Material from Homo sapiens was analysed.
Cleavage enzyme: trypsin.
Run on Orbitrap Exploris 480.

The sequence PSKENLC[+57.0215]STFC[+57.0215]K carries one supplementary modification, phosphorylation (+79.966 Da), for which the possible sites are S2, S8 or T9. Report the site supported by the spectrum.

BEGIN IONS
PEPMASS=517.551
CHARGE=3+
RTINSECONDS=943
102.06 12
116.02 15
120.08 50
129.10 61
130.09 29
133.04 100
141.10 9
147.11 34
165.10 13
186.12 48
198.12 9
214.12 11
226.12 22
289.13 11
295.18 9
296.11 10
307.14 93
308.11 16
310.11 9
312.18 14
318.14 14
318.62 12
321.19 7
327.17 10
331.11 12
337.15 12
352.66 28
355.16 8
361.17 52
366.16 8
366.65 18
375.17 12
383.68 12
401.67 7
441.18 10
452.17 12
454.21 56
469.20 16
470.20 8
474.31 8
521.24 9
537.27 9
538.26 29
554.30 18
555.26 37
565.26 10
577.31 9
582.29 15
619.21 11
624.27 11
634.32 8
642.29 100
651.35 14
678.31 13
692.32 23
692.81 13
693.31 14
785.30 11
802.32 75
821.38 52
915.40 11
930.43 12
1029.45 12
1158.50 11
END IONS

The modification lies on S2, hence PS[+79.9663]KENLC[+57.0215]STFC[+57.0215]K. Checked against b5(2+) at 318.62, y5 at 642.29 and y6 at 802.32: S2 fits, no fit for S8. It is S2, and not T9, that fits y4 at 555.26, y5 at 642.29 and y6 at 802.32.

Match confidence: 99%
Peak labels: 102.06 -> imm(E); 120.08 -> imm(F); 129.10 -> y1-H2O; 130.09 -> y1-NH3; 133.04 -> imm(C(cam)); 147.11 -> y1; 289.13 -> y2-H2O; 295.18 -> b3-H3PO4; 307.14 -> y2; 308.11 -> internal-FC[+57.0215]; 310.11 -> b5-NH3(2+); 318.62 -> b5(2+); 366.16 -> b6-H2O(2+); 366.65 -> b6-NH3(2+); 375.17 -> b6(2+); 401.67 -> y6(2+); 454.21 -> y3; 538.26 -> b5-H3PO4; 555.26 -> y4; 619.21 -> b5-NH3; 642.29 -> y5; 651.35 -> b6-H3PO4; 678.31 -> y11-H3PO4(2+); 785.30 -> y6-NH3; 802.32 -> y6; 915.40 -> y7; 1029.45 -> y8; 1158.50 -> y9